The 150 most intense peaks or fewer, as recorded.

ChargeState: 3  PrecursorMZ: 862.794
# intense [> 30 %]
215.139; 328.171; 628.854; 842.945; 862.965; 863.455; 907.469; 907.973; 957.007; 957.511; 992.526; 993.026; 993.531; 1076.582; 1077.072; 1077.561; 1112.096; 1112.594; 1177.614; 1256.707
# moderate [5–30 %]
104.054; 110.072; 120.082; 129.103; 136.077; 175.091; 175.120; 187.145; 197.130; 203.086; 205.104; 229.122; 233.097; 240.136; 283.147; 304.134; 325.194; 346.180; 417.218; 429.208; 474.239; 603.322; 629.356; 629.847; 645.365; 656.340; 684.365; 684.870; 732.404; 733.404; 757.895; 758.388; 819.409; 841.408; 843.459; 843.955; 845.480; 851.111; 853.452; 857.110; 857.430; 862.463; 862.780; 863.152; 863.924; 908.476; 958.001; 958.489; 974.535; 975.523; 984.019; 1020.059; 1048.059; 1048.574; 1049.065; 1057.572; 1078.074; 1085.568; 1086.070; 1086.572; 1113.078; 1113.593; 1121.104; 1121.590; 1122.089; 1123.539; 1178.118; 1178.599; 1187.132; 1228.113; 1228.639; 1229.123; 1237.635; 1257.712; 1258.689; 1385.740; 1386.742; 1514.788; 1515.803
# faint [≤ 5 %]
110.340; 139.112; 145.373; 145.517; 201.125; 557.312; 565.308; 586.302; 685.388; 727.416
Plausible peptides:
1) LTM(ox)AGLAVEGLEEPGKEISNVVTGR (99%)
Modifications: oxidation on M3 | Formula: C110H188N30O39S | Calculated monoisotopic mass: 2585.3371 Da | Explained intensity: 49% | Cleavages seen: 14 of 24 | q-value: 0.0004 | Source protein: Phenylalanine--tRNA ligase beta subunit (pheT, A0A1M6F6K9) | Residues whose order the peaks leave open: L1-T2, A4-L6, G10-L11, P14-K16, N20-G24
What each peak is: y1 at 175.120; y6 at 645.365; y7 at 732.404; y8 at 845.480; y9 at 974.535; y12 at 1256.707; y12 2+ at 628.854; y13 at 1385.740; y14 at 1514.788; y14 2+ at 757.895; y16 2+ at 842.945; y17 2+ at 907.469; y18 2+ at 957.007; y19 2+ at 992.526; y22 2+ at 1113.078; b2 at 215.139; b6 at 603.322; y13-H2O 2+ at 684.365; y19-NH3 2+ at 984.019; y23-H2O 2+ at 1177.614; y24-H2O 2+ at 1228.113; y24-NH3 2+ at 1228.639; b2-H2O at 197.130; b7-H2O at 656.340; a2 at 187.145; p-NH3 3+ at 857.110; int(IS) at 201.125; imm. M at 104.054; y12 2+ isotope at 629.356; y13-H2O 2+ isotope at 684.870; y7 isotope at 733.404; y17 2+ isotope at 907.973; y17 2+ 2nd isotope at 908.476; y18 2+ isotope at 957.511; y19 2+ isotope at 993.026; y19 2+ 2nd isotope at 993.531; y23-H2O 2+ isotope at 1178.118; y12 isotope at 1257.712; y13 isotope at 1386.742; y14 isotope at 1515.803

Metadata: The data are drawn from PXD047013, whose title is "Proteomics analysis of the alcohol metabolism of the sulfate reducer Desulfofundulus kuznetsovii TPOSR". The material is from Desulfofundulus sp. TPOSR. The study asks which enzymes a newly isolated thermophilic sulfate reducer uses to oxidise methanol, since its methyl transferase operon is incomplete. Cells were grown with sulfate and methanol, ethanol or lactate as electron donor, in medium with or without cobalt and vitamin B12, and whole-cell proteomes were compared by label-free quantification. Conditions of this sample: strain: TPOSR (DSM 110707); genome: GCF_011393055.1; material: cells; treatment: lactate (20 mM) as electron donor; time: mid-exponential phase. Proteins were digested with trypsin. Acquisition: HCD on Orbitrap Exploris 480.